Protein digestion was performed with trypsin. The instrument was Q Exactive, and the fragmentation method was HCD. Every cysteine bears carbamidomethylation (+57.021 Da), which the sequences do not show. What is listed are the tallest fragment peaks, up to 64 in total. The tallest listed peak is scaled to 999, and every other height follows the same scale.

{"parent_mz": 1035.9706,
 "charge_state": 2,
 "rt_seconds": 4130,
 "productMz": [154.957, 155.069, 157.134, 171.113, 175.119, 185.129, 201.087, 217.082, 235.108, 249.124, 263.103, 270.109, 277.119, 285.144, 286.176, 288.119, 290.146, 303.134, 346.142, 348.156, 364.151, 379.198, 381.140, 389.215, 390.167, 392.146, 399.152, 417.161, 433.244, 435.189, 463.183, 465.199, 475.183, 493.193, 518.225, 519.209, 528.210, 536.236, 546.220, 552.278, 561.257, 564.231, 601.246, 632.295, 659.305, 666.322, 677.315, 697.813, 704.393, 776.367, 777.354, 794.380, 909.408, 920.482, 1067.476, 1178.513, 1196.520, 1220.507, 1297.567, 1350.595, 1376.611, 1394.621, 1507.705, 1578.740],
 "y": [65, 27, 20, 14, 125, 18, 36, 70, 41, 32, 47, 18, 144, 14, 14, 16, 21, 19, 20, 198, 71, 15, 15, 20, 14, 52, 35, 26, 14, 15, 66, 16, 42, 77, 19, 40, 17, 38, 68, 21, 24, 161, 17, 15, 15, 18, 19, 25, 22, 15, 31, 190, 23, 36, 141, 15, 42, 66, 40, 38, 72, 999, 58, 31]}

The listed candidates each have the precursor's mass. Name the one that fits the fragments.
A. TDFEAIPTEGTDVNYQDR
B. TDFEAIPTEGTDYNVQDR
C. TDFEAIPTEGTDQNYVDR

Answer: C

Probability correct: 0.99
Fragment matches: 157.134 int(AI-CO), 175.119 y1, 185.129 int(AI), 201.087 int(EA), 217.082 b2, 235.108 int(DF-CO), 249.124 int(FE-CO), 263.103 int(DF), 270.109 int(TEG-H2O), 277.119 int(FE), 288.119 int(TEG), 290.146 y2, 346.142 b3-H2O, 348.156 int(FEA), 364.151 b3, 389.215 y3, 392.146 int(DFE), 463.183 int(DFEA), 465.199 a4, 475.183 b4-H2O, 493.193 b4, 536.236 a5, 546.220 b5-H2O, 552.278 y4, 564.231 b5, 601.246 int(PTEGTD), 659.305 b6-H2O, 666.322 y5, 677.315 b6, 697.813 y12(2+), 776.367 y6-H2O, 777.354 y6-NH3, 794.380 y6, 909.408 y7, 1067.476 y9, 1178.513 y10-H2O, 1196.520 y10, 1297.567 y11, 1376.611 y12-H2O, 1394.621 y12, 1507.705 y13, 1578.740 y14